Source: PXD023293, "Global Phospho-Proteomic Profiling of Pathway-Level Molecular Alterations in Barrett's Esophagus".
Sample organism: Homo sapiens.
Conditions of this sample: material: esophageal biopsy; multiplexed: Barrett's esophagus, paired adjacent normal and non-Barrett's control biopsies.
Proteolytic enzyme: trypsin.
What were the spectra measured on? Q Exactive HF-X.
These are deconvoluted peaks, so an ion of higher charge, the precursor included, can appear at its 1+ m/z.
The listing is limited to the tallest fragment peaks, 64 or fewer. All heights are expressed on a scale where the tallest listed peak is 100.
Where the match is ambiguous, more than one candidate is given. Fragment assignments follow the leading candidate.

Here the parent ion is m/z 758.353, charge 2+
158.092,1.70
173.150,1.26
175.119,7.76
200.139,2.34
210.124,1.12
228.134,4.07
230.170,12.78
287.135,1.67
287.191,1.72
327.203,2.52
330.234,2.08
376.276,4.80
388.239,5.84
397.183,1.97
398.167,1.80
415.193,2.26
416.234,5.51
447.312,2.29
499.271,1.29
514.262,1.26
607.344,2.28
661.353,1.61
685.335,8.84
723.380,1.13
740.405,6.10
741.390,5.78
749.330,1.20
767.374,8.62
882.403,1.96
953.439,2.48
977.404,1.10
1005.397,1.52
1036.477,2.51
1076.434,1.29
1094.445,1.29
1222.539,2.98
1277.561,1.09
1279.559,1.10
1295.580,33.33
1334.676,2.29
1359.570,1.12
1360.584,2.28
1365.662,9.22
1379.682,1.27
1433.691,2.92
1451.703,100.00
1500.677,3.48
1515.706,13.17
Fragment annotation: y1 at 376.276; y2 at 447.312; y3 at 607.344; y4 at 767.374; y5 at 882.403; y6 at 953.439; b1 at 287.191; b2 at 416.234; b5 at 749.330; y7-CH4SO at 1036.477; b3-CH4SO at 499.271; b5-CH4SO at 685.335; b7-CH4SO at 1005.397; b8-CH4SO at 1076.434; a2 at 388.239; p at 1515.706; tag ion at 230.170
Top hit: [TMT6plex]-GEM[Oxidation]ADC[Carbamidomethyl]C[Carbamidomethyl]AK[TMT6plex] (fairly high, 90%)
Modified residues: a TMT 6/10/11-plex tag on the N-terminus, oxidation on M3, carbamidomethylation on C6, carbamidomethylation on C7 and a TMT 6/10/11-plex tag on K9 | Chemical formula: C54[13C]8H104N14[15N]2O21S3 | Monoisotopic mass: 1514.6933 Da | Explained intensity: 27% | Backbone bonds with an ion: 8 of 8 | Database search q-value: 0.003 | Protein's organism: Homo sapiens | Termini: one end was not made by the enzyme | Order not fixed by the main ion series: none